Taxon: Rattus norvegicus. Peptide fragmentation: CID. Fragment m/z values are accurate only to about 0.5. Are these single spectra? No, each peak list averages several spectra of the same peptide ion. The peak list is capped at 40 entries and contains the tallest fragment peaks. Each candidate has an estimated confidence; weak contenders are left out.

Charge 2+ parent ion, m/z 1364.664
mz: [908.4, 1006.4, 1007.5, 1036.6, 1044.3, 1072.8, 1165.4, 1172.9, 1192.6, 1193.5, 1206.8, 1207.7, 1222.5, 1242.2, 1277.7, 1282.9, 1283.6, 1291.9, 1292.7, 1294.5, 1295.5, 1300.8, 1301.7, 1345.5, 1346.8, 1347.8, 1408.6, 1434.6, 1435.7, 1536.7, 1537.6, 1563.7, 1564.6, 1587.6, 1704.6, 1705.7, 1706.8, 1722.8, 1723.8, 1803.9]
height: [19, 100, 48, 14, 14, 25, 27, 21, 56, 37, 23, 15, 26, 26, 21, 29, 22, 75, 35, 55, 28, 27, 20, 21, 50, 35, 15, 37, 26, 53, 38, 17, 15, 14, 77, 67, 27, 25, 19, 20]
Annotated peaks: 1006.4 (y(10)), 1192.6 (y(11)), 1434.6 (y(14)), 1563.7 (y(15)), 1044.3 (y(19)^2+), 1072.8 (y(20)^2+), 908.4 (b(9)), 1036.6 (b(10)), 1165.4 (b(11)), 1294.5 (b(12)), 1408.6 (b(14)), 1536.7 (b(15)), 1722.8 (b(16)), 1242.2 (b(24)^2+), 1277.7 (y(24)-18^2+ or b(12)-17), 1007.5 (y(10) iso1), 1193.5 (y(11) iso1), 1295.5 (b(12) iso1), 1435.7 (y(14) iso1), 1537.6 (b(15) iso1), 1564.6 (y(15) iso1), 1723.8 (b(16) iso1)
Possible identities:
  GVEVTVGHEQEEGGKWPYAGTAEAVK (prob. 0.99)
Modifications: none
Theoretical neutral mass: 2727.3140 Da
Bond coverage: 10 of 25
Protein match: ES1 protein homolog, mitochondrial (P56571)
Protein positions: 187-212
Protein's organism: Rattus norvegicus
Order taken from the database: G1-V6, H8-E9, P17-A24, V25-K26